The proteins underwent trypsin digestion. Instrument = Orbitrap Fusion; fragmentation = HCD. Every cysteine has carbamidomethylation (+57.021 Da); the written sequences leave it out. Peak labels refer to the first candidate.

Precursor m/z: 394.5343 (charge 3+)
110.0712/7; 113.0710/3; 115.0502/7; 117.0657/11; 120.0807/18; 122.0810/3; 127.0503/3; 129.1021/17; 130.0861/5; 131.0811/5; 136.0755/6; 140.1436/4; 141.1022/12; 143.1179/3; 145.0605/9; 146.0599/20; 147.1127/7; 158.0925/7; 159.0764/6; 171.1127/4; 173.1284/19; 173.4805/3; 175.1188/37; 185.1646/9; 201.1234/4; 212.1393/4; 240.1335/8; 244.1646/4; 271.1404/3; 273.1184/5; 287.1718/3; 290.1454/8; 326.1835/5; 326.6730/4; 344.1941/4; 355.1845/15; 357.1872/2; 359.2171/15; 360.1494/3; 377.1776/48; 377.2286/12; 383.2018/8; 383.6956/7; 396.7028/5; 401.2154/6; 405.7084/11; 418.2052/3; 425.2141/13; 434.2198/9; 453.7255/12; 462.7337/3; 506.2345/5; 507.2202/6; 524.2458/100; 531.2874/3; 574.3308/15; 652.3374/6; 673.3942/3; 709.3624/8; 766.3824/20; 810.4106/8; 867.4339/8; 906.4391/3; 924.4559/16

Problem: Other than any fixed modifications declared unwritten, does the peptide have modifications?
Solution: Yes, specifically a diglycine remnant of ubiquitin on K6.

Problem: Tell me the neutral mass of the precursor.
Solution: 1180.581 Da, calculated as (m/z − 1.00728) × 3.

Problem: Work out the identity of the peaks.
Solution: 117.07: a2; 120.08: immonium F; 127.05: b2-H2O; 131.08: int. GT-CO; 143.12: int. IG-CO; 145.06: b2; 158.09: y1-NH3; 159.08: int. GT; 171.11: int. IG; 173.13: int. SI-CO; 175.12: y1; 201.12: int. SI; 240.13: b3-H2O; 273.12: y2-NH3; 290.15: y2; 326.18: int. TK[+114.0429]-H2O; 344.19: int. TK[+114.0429]; 360.15: y3-NH3; 377.18: y3; 383.20: int. GTK[+114.0429]-H2O; 383.70: y5++; 401.22: int. GTK[+114.0429]; 425.21: y6-H2O++; 434.22: y6++; 453.73: y7-H2O++; 462.73: y7++; 506.23: y4-H2O; 507.22: y4-NH3; 524.25: y4; 766.38: y5; 867.43: y6; 906.44: y7-H2O; 924.46: y7

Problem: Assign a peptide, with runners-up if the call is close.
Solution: GSIGTK[+114.0429]FSDR (prob. 99%)

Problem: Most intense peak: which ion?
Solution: The m/z 524.2458 peak is y4, meaning the last 4 residues (FSDR), charge 1+.

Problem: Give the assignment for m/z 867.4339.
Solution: The signal at m/z 867.4339 corresponds to y6, namely the last 6 residues (TKFSDR), charge 1+.